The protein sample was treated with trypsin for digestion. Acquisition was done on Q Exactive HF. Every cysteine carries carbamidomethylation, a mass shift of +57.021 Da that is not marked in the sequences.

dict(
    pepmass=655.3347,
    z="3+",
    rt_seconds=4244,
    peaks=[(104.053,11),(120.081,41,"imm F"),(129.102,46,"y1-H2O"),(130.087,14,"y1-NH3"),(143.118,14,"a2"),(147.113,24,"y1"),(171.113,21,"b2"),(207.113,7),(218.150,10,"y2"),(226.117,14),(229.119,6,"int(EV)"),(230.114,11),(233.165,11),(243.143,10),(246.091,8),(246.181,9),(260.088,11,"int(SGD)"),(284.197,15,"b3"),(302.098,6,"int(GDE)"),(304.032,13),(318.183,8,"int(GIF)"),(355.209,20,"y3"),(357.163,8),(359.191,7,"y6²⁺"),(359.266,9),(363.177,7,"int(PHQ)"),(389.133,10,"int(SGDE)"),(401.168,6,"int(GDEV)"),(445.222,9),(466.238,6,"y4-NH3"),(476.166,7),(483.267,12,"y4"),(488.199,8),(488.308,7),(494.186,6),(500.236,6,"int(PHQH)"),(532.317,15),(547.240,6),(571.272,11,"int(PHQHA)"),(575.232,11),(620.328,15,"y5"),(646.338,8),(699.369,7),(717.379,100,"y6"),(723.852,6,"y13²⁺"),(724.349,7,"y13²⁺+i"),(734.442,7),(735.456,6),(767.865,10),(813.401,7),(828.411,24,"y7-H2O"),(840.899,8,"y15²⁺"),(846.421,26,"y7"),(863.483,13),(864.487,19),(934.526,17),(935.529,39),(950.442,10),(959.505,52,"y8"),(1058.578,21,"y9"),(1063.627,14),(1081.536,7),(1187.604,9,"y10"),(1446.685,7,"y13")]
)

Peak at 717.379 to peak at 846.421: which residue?
The residue matching the gap of 129.042 is glutamate (E), residue mass 129.043.

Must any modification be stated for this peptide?
The answer is no.

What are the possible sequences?
IGIFSSGDEVIEPHQHAK (confidence 0.99)
Likely also present: MNKAEFVELVK (2+), giving 246.091 b2, 246.181 y2, 359.266 y3, 445.222 b4, 488.308 y4, 734.442 y6, 863.483 y7, 934.526 y8